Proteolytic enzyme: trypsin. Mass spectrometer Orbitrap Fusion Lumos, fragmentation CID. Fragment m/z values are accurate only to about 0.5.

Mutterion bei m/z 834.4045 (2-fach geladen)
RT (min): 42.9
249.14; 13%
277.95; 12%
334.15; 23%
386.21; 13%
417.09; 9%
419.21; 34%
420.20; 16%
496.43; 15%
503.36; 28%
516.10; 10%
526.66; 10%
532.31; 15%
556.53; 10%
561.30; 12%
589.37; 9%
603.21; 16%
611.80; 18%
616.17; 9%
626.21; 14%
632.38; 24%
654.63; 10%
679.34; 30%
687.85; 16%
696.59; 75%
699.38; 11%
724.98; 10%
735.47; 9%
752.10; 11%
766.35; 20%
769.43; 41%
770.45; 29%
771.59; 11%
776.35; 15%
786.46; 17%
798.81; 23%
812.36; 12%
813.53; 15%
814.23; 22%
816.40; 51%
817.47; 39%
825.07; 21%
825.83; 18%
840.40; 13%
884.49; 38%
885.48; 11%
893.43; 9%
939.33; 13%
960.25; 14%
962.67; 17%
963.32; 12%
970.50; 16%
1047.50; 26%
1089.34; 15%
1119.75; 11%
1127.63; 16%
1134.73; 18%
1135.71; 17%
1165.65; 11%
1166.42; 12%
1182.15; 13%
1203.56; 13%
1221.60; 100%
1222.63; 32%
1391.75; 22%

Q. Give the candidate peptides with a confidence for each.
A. YIGISSYDHEQTVR (99%)

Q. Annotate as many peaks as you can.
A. 249.14 [a2] | 334.15 [b3] | 419.21 [a4] | 503.36 [y4] | 632.38 [y5] | 696.59 [y12++] | 766.35 [b7-H2O] | 769.43 [y6] | 884.49 [y7] | 885.48 [y7 M+1] | 1047.50 [y8] | 1165.65 [b10] | 1203.56 [y10-H2O] | 1221.60 [y10] | 1222.63 [y10 M+1] | 1391.75 [y12]

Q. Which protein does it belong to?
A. Aldo/keto reductase (H641_00844, U1GNR7), residues 168 to 181; the same sequence is also encoded elsewhere (other genes: 1).

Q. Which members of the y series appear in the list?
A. y4, y5, y6, y7, y8, y10 and y12.

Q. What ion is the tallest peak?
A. m/z 1221.60 is y10: the last 10 residues (SSYDHEQTVR), charge 1+.